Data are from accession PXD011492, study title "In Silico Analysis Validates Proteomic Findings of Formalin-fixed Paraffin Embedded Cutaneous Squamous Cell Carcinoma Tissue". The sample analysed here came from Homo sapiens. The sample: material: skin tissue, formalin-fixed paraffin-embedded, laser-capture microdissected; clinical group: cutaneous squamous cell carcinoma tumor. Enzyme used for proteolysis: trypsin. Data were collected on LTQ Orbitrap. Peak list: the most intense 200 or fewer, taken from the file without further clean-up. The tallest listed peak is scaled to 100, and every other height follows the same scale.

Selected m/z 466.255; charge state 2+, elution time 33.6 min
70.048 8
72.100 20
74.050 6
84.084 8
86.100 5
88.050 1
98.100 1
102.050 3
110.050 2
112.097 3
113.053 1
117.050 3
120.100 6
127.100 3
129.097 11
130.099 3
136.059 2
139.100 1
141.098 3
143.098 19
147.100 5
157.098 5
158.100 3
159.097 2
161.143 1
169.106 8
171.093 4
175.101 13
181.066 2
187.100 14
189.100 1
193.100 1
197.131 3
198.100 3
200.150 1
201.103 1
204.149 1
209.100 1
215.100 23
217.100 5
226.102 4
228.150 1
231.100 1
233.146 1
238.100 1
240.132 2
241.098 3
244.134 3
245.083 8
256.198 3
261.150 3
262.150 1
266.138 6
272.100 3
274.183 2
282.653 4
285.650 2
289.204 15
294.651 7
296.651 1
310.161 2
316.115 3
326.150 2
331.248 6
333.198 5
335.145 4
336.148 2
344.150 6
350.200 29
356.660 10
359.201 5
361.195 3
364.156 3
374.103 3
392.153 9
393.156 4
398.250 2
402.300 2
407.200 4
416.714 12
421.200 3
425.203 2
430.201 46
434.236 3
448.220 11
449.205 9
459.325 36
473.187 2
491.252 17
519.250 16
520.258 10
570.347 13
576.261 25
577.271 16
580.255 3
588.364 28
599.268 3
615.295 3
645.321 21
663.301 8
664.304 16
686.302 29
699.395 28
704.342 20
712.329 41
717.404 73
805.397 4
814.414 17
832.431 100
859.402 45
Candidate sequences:
1. VDEEGLK(me)K 0.85
2. none of these 0.15
Chemical formula: C40H70N10O15; Theoretical neutral mass: 930.5022 Da; Backbone bonds with an ion: 5 of 7; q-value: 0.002; From protein: Protein S100-A2 (S100A2, P29034); Taxon: Homo sapiens; Precursor neutral mass: 930.495 Da
Assigned peaks:
y7 832.43
y6 717.40
y4 459.33
y6-H2O(2+) 350.20
y6-H2O 699.40
y5 588.36
b2 215.10
y7-H2O 814.41
y5-H2O 570.35
y7(2+) 416.71
y6(2+) 359.20
y3 402.30
b4 473.19